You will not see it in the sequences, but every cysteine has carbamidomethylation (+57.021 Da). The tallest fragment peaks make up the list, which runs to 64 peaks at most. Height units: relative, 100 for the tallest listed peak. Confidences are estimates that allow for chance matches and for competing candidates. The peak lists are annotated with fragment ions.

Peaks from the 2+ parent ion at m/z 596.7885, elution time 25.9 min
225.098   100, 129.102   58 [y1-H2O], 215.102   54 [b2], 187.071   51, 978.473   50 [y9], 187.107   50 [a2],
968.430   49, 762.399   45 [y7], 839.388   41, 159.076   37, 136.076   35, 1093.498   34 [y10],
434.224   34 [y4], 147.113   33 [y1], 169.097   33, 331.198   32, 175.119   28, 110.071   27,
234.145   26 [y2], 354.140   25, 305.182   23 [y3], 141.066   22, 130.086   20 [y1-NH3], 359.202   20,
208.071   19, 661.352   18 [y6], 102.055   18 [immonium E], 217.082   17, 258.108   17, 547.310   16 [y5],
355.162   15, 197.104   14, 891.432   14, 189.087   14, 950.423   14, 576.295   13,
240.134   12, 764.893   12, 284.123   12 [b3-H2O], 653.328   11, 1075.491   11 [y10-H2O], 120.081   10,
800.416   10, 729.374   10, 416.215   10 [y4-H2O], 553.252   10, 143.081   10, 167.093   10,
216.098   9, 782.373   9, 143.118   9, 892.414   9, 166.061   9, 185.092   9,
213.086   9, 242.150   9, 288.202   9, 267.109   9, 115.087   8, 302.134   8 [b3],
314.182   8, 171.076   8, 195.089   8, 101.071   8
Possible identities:
1. VDSETNIEASK (0.99)
Modifications: none
Molecular formula: C48H81N13O22
Monoisotopic mass: 1191.5619 Da
Matched intensity: 38%
Protein match: Histone-lysine N-methyltransferase SETD2 (SETD2, Q9BYW2)
Location: 1938-1948
Taxon: Homo sapiens
Measured neutral mass: 1191.562 Da
Order taken from the database: none
Looks chimeric with: GEAAAERPGEAAVASSPSK (3+, m/z 595.63): b2 187.071, b3 258.108, y3 331.198, y6 576.295, b8 782.373

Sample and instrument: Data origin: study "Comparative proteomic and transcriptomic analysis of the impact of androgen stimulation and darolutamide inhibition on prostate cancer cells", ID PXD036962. Species of origin: Homo sapiens. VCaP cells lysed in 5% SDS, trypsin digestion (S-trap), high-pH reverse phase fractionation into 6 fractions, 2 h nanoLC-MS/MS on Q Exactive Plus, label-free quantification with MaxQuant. Recorded for this sample: strain: VCaP; material: prostate cancer cell line. Proteolytic enzyme: trypsin. The spectra come from Q Exactive Plus, and fragmentation was by HCD.